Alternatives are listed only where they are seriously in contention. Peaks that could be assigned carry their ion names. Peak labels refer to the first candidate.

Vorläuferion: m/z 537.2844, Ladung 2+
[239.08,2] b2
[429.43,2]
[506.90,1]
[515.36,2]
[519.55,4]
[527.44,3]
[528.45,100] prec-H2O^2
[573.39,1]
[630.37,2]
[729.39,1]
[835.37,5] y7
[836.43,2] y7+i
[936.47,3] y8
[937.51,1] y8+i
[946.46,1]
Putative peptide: HTYVPVTEK (confidence 90%)
Modifications: none
Theoretical neutral mass: 1072.5553 Da
Error: -1.0 ppm
Matched intensity: 86%
Cleavages seen: 2 of 8
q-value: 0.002
Precursor neutral mass: 1072.554 Da
Order not fixed by the main ion series: Y3-K9

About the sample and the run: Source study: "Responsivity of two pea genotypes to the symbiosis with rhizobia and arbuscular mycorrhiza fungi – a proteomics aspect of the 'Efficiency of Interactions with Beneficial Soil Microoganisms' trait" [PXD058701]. Source organism: Lathyrus oleraceus. Sample conditions: strain: k-3358 (low responsive); material: root; treatment: Rhizobium leguminosarum bv. viciae RCAM 1026 + arbuscular mycorrhizal fungi; time: 4 weeks growth; medium: non-sterile soil. Digestion protease: trypsin. Instrument: LTQ Orbitrap, CID. Fragments were measured at unit resolution, so match them within 0.5 m/z.